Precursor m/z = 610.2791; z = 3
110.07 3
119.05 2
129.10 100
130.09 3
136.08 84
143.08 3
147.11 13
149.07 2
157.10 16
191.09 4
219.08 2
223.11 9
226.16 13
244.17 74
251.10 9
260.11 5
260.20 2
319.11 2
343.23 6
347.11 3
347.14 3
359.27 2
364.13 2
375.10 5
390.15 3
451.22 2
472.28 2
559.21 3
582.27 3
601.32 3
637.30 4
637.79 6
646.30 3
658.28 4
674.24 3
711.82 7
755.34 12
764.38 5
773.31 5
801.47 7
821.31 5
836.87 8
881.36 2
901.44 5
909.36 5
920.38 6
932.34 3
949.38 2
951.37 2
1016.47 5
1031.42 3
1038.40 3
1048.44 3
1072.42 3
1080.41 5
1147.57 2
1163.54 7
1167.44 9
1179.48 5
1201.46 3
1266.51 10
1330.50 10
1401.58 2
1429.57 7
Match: GVYSMQFDHYEEVPK
Reliability: confident, 99%
Modified residues: none
Formula: C83H117N19O26S
Calculated mass: 1827.8138 Da
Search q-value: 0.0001
Protein: Elongation factor G (fusA, A0A857DG05)
Residues: 665-679
Organism: Dehalobacter restrictus
Precursor neutral mass: 1827.815 Da
Order taken from the database: G1-V2
Interpreted peaks: 147.11 (y1 +K) | 244.17 (y2 +P) | 343.23 (y3 +V) | 472.28 (y4 +E) | 601.32 (y5 +E) | 764.38 (y6 +Y) | 901.44 (y7 +H) | 451.22 (y7 2+) | 1016.47 (y8 +D) | 1163.54 (y9 +F) | 582.27 (y9 2+) | 646.30 (y10 2+ +Q) | 711.82 (y11 2+ +M) | 755.34 (y12 2+ +S) | 836.87 (y13 2+ +Y) | 157.10 (b2 +GV) | 130.09 (y1-NH3) | 226.16 (y2-H2O) | 637.30 (y10-H2O 2+) | 637.79 (y10-NH3 2+) | 129.10 (a2) | 191.09 (internal-SM-CO) | 219.08 (internal-SM) | 223.11 (internal-YS-CO) | 251.10 (internal-YS) | 260.11 (internal-MQ) | 559.21 (internal-HYEE) | 110.07 (imm(H)) | 136.08 (imm(Y))

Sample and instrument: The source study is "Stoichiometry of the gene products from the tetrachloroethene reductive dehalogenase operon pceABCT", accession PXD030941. The material is from Dehalobacter restrictus. Proteins were subjected to digestion with trypsin. Instrument: Orbitrap Exploris 480, HCD.